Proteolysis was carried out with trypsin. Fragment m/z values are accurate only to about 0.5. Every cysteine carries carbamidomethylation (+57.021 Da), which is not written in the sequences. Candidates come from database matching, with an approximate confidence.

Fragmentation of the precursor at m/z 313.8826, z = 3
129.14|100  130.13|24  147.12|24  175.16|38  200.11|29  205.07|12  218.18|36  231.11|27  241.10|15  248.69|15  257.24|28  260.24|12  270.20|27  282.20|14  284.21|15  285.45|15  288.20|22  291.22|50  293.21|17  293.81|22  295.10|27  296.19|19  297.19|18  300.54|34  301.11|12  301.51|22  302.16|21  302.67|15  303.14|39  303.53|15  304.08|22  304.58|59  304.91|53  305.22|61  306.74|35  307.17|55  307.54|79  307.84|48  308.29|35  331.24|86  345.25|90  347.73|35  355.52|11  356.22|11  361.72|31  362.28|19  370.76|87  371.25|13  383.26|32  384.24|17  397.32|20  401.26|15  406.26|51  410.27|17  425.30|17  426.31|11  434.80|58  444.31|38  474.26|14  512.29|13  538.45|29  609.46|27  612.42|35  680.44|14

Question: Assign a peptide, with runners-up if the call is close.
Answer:
1) AKKPALIAK (almost certain)

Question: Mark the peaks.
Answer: 129.14 is y1-H2O; 147.12 is y1; 200.11 is b2; 218.18 is y2; 248.69 is b5++; 305.22 is b6++; 307.17 is y6++; 307.84 is precursor-H2O+++; 331.24 is y3; 361.72 is b7++; 370.76 is y7++; 397.32 is b8++; 425.30 is b4; 434.80 is y8++; 444.31 is y4; 609.46 is b6; 612.42 is y6

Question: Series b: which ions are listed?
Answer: b2, b4, b5, b6, b7 and b8.

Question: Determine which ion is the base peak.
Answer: m/z 129.14 is y1-H2O: the last residue (K), charge 1+ after loss of water.